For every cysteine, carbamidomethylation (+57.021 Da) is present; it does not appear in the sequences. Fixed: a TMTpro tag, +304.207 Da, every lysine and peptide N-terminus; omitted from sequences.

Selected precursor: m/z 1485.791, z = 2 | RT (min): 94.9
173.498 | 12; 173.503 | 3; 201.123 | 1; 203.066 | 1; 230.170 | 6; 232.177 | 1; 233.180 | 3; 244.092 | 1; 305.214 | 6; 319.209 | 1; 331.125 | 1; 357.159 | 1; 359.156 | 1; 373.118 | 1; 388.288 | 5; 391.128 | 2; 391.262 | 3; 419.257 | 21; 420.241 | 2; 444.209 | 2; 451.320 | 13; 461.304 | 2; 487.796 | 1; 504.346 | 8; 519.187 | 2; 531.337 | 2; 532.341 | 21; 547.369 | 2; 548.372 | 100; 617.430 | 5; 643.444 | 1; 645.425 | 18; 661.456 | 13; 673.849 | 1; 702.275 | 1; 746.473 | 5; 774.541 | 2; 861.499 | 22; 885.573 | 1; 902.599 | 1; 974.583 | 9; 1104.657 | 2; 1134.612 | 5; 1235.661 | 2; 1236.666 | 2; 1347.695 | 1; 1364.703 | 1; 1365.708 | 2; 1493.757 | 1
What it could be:
* NLITDICTEQCTLSDQLLPK: 99%
Formula: C115[13C]14H218N28[15N]4O42S2
Bonds covered: 15 of 19
From protein: Nck-associated protein 1 (Nckap1, P55161)
Organism: Rattus norvegicus
Precursor neutral mass: 2969.567 Da
Labelled peaks:
173.498 | 12 = ?; 173.503 | 3 = ?; 201.123 | 1 = internal LS; 203.066 | 1 = internal SD; 230.170 | 6 = ?; 232.177 | 1 = ?; 233.180 | 3 = ?; 244.092 | 1 = internal DQ; 305.214 | 6 = whole tag; 319.209 | 1 = ?; 331.125 | 1 = internal SDQ; 357.159 | 1 = ?; 359.156 | 1 = internal TEQ; 373.118 | 1 = internal CTE-H2O; 388.288 | 5 = ?; 391.128 | 2 = internal CTE; 391.262 | 3 = a1+; 419.257 | 21 = b1+; 420.241 | 2 = ?; 444.209 | 2 = internal LSDQ; 451.320 | 13 = y1+; 461.304 | 2 = ?; 487.796 | 1 = ?; 504.346 | 8 = a2+; 519.187 | 2 = internal CTEQ; 531.337 | 2 = ?; 532.341 | 21 = b2+; 547.369 | 2 = ?; 548.372 | 100 = y2+; 617.430 | 5 = a3+; 643.444 | 1 = y3-H2O+; 645.425 | 18 = b3+; 661.456 | 13 = y3+; 673.849 | 1 = ?; 702.275 | 1 = ?; 746.473 | 5 = b4+; 774.541 | 2 = y4+; 861.499 | 22 = b5+; 885.573 | 1 = y5-NH3+; 902.599 | 1 = y5+; 974.583 | 9 = b6+; 1104.657 | 2 = y7+; 1134.612 | 5 = b7+; 1235.661 | 2 = b8+; 1236.666 | 2 = b8+ M+1; 1347.695 | 1 = ?; 1364.703 | 1 = b9+; 1365.708 | 2 = b9+ M+1; 1493.757 | 1 = ?

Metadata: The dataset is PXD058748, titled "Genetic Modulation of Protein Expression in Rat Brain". The sample analysed here came from Rattus norvegicus. Sample conditions: material: whole brain. The sample was digested using trypsin. Instrument = Orbitrap Fusion; fragmentation = HCD.